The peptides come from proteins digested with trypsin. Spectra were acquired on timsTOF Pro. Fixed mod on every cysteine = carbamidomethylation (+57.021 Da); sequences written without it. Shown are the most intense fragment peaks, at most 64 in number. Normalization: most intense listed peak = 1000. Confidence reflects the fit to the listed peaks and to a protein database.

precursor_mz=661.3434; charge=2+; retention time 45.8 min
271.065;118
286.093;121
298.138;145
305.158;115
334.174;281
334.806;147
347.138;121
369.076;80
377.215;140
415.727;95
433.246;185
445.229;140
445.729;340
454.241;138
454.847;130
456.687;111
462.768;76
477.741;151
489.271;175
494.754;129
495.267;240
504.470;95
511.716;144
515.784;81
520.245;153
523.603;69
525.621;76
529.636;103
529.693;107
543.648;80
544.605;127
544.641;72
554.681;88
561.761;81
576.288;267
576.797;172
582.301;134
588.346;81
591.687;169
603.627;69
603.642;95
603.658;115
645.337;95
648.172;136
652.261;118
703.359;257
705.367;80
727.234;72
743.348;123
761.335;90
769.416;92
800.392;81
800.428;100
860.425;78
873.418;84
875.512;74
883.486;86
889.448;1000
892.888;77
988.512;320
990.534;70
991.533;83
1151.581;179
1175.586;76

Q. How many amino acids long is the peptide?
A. 11 amino acid residues.

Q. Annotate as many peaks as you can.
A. 334.174 (b3), 433.246 (b4), 445.229 (y7^2+), 489.271 (y4), 494.754 (y8^2+), 576.288 (y9^2+), 588.346 (y5), 703.359 (y6), 889.448 (y7), 988.512 (y8), 1151.581 (y9), 1175.586 (b10)

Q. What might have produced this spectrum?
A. GIYVWDVEGRK - 99%

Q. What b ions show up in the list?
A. b3, b4 and b10.

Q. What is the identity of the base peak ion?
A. m/z 889.448 corresponds to y7, i.e. the last 7 residues (WDVEGRK), charge 1+.

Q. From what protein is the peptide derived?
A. Ornithine aminotransferase, mitochondrial (OAT, Q3ZCF5), residues 67 to 77.